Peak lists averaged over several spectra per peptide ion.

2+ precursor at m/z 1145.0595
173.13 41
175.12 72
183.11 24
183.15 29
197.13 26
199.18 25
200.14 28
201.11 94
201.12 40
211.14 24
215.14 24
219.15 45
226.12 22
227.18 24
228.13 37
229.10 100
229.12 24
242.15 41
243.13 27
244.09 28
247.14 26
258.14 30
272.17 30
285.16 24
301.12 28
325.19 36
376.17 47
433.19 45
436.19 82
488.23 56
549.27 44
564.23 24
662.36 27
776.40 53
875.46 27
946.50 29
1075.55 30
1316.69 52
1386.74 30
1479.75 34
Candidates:
* FVPMFGMYGLAEAVNLLC[Carbamidomethyl]EK: 99%
Modifications: carbamidomethylation on C18
Chemical formula: C105H161N23O28S3
Calculated monoisotopic mass: 2288.1044 Da
Matched intensity: 43%
Stretches of unproven order: F1-V2, P3-M7, G9-A11, C18-K20
What each peak is:
436.19 y(3)
549.27 y(4)
662.36 y(5)
776.40 y(6)
875.46 y(7)
946.50 y(8)
1075.55 y(9)
1316.69 y(12)
1479.75 y(13)
247.14 b(2)
258.14 y(2)-H2O
219.15 a(2)
242.15 internal GLA
285.16 internal AVN
376.17 internal PMF
433.19 internal PMFG
564.23 internal PMFGM

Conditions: Sample from Escherichia coli. Frag. method: HCD.